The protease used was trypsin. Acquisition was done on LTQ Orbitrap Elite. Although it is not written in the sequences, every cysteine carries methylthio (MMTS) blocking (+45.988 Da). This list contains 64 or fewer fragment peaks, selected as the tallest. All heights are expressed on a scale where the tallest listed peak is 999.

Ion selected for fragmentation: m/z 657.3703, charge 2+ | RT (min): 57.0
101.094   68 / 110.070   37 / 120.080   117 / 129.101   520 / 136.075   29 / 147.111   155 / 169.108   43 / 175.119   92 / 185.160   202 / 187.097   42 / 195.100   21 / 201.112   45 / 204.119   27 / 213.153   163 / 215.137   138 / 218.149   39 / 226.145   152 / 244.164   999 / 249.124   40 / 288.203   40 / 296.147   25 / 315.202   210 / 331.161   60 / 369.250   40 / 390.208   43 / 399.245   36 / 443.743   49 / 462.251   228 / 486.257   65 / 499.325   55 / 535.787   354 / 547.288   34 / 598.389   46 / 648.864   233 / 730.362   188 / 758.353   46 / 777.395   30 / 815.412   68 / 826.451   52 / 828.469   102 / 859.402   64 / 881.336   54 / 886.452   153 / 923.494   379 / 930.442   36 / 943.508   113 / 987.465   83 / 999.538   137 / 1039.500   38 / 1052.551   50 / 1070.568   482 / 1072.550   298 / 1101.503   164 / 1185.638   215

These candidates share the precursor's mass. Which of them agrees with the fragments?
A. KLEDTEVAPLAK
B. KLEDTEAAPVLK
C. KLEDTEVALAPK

C. How many b and y ions match? 11 for A, 7 for B and 15 for C.

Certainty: 0.99
Fragment annotation: y1-H2O (129.101), y1 (147.111), y2 (244.164), y3 (315.202), b4 (486.257), y5 (499.325), b10^2 (535.787), y6 (598.389), precursor-NH3^2 (648.864), b7 (815.412), y8 (828.469), b8 (886.452), y9 (943.508), b9 (999.538), b10-H2O (1052.551), b10 (1070.568), y10 (1072.550), y11 (1185.638)